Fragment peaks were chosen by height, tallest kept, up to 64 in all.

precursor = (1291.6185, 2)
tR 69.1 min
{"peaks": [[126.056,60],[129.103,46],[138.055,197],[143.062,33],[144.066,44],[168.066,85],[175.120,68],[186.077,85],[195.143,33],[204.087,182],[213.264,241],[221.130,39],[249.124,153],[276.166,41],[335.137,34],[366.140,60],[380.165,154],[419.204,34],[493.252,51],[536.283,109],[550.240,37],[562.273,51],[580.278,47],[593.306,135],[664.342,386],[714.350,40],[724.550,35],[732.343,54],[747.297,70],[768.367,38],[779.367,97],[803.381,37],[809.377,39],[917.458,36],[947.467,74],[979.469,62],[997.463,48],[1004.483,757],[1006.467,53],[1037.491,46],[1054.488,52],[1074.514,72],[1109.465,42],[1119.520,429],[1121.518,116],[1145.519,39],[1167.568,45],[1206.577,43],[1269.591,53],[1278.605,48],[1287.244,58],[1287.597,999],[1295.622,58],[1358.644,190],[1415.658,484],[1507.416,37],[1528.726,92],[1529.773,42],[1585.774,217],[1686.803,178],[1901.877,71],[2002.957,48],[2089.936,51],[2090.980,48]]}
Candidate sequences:
#1 TFMLSTSQTGLGAPAN(deam)GPADAGPYTR, probability 99%
Modifications: deamidation on N16; Elemental formula: C111H172N30O39S; Precursor mass error: +4.1 ppm; Explained intensity: 72%; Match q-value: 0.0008; Source protein: chitinase (chia.1, Q7ZVF1); Position in protein: 271-296; Neutral mass: 2581.222 Da
Fragment matches:
ion	m/z
y1	175.120
a2	221.130
b2	249.124
y2	276.166
b3	380.165
b4	493.252
y4	536.283
b5-H2O	562.273
b5	580.278
y5	593.306
y6	664.342
b7	768.367
y7	779.367
y9	947.467
b9-H2O	979.469
b9	997.463
y10	1004.483
b10	1054.488
y11	1119.520
b11	1167.568
b12-H2O	1206.577
y13-H2O	1269.591
b13-NH3	1278.605
y13	1287.597
b13	1295.622
y14	1358.644
y15	1415.658
y16	1528.726
y17	1585.774
y18	1686.803
y20	1901.877
y21	2002.957

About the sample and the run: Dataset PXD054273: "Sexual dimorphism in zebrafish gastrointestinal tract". Material from Danio rerio was analysed. Conditions of this sample: material: gastrointestinal tract. Cleaved with trypsin. Which instrument and fragmentation? Q Exactive HF and HCD.